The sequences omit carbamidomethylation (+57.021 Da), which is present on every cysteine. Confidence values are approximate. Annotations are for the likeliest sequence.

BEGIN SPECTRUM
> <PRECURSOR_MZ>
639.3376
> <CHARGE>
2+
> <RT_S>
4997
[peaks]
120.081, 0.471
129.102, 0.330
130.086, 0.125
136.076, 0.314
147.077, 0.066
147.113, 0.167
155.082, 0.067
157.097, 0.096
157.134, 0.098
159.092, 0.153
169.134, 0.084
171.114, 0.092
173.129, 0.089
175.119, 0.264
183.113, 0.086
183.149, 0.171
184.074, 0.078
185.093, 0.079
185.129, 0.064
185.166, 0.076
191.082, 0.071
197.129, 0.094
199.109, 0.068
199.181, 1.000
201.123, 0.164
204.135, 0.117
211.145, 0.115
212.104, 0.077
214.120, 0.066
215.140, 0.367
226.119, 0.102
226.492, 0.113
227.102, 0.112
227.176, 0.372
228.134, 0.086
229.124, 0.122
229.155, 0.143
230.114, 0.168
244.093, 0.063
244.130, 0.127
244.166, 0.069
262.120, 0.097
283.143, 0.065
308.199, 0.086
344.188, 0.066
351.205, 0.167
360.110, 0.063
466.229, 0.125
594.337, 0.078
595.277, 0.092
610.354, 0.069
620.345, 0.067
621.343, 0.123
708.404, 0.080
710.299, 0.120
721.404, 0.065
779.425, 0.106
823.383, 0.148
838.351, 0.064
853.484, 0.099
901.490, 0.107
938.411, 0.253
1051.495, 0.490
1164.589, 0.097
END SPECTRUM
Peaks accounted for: y(1) +K at 147.113; y(2) +G at 204.135; y(3) +F at 351.205; y(4) +D at 466.229; y(5) +E at 595.277; y(6) +D at 710.299; y(7) +L at 823.383; y(8) +D at 938.411; y(9) +L at 1051.495; y(10) +I at 1164.589; b(2) +II at 227.176; y(1)-H2O at 129.102; y(1)-NH3 at 130.086; a(2) at 199.181; F immonium at 120.081
ID: IILDLDEDFGK, probability 0.99
Mass error: +4.4 ppm
Matched intensity: 44%
Bonds covered: 10 of 10
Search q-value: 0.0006
Order not fixed by the main ion series: none

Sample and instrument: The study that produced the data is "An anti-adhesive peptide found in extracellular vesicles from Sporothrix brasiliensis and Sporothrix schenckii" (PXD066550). Sampled organism(s): Sporothrix sp. Protein digestion was performed with trypsin. Acquisition details: instrument Orbitrap Exploris 480, fragmentation HCD.